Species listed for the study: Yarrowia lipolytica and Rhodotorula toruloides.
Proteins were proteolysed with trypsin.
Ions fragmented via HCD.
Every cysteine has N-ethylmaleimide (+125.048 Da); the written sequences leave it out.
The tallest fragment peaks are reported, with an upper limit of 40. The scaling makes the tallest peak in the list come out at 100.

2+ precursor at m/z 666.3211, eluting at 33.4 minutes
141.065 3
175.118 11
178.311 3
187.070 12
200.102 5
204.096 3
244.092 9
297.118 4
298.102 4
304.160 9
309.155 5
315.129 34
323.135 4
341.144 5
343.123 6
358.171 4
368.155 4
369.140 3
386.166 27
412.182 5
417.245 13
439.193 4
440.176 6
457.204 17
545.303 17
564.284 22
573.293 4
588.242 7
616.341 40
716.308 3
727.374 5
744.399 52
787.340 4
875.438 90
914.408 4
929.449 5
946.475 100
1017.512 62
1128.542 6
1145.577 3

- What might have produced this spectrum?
  - ADQAAMQAQLER 99%

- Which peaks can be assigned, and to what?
  y8 946.475, y7 875.438, y9 1017.512, y6 744.399, y5 616.341, b3 315.129, b4 386.166, y10-H2O++ 564.284, b5 457.204, y4 545.303, y3 417.245, b2 187.070, y1 175.118, internal-DQ 244.092, y2 304.160, b6 588.242, b5-NH3 440.176, y10-NH3 1128.542, y8-NH3 929.449, internal-QA 200.102, y6-NH3 727.374, b5-H2O 439.193, b8 787.340, y10++ 573.293, b3-H2O 297.118, b4-H2O 368.155, b3-NH3 298.102, a4 358.171, b4-NH3 369.140, b7 716.308, y10 1145.577

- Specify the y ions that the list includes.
  y1, y2, y3, y4, y5, y6, y7, y8, y9 and y10.

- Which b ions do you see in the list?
  b2, b3, b4, b5, b6, b7 and b8.

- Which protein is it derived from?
  FGENESH: predicted gene_16.127 protein (FGENESH: predicted gene_16.127, A0A0K3CRV6, Rhodotorula toruloides), residues 1240 to 1251; number of other genes with the same peptide: 1.